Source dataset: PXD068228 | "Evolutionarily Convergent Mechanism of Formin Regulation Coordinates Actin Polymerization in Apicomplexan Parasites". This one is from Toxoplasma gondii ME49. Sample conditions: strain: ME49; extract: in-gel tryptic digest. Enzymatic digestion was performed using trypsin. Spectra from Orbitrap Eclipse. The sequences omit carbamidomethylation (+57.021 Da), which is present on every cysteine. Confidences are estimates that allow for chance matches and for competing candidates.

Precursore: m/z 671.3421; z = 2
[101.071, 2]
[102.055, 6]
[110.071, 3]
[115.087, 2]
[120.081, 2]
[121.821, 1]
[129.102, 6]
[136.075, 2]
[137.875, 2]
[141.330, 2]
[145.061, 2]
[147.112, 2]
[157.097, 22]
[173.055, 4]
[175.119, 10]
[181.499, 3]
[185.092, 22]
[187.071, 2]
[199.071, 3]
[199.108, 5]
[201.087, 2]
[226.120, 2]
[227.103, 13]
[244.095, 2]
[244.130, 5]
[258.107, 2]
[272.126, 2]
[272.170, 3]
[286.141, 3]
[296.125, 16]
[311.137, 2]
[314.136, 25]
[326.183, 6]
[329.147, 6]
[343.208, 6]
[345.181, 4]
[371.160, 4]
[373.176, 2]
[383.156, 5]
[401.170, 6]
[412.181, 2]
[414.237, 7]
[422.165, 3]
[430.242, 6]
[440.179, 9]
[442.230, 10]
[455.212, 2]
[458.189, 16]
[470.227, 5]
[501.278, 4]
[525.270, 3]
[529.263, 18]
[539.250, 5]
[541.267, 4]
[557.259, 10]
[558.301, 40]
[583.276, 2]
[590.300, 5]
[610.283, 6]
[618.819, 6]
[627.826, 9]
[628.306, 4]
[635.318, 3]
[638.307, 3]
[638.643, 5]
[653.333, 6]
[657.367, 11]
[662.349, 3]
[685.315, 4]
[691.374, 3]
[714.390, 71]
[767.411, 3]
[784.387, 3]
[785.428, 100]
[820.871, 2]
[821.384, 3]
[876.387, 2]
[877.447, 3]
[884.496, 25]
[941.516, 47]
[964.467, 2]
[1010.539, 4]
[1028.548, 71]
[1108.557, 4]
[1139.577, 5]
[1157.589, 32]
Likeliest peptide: SPESGVAGVGASPAR
Reliability: 99%
Modifications: none; Elemental formula: C55H92N18O21; Matched intensity: 83%; Source protein: SAC3/GANP/THP3 conserved domain-containing protein (TGME49_211700, A0A125YXH3); Protein positions: 965-979; Residues whose order the peaks leave open: P13-A14
Interpreted peaks:
| m/z | ion |
|---|---|
| 102.055 | imm. E |
| 145.061 | int SG |
| 157.097 | a_2 |
| 175.119 | y_1 |
| 185.092 | b_2 |
| 199.108 | int PE-CO |
| 226.120 | int SGV-H2O |
| 227.103 | int PE |
| 244.130 | int SGV |
| 286.141 | a_3 |
| 296.125 | b_3-H2O |
| 314.136 | b_3 |
| 326.183 | y_3-NH3 |
| 343.208 | y_3 |
| 371.160 | int PESG |
| 383.156 | b_4-H2O |
| 401.170 | b_4 |
| 430.242 | y_4 |
| 440.179 | b_5-H2O |
| 458.189 | b_5 |
| 470.227 | int PESGV |
| 501.278 | y_5 |
| 529.263 | a_6 |
| 539.250 | b_6-H2O |
| 541.267 | int PESGVA |
| 557.259 | b_6 |
| 558.301 | y_6 |
| 610.283 | b_7-H2O |
| 618.819 | y_14-H2O++ |
| 627.826 | y_14++ |
| 657.367 | y_7 |
| 685.315 | b_8 |
| 714.390 | y_8 |
| 767.411 | y_9-H2O |
| 784.387 | b_9 |
| 785.428 | y_9 |
| 884.496 | y_10 |
| 941.516 | y_11 |
| 1010.539 | y_12-H2O |
| 1028.548 | y_12 |
| 1139.577 | y_13-H2O |
| 1157.589 | y_13 |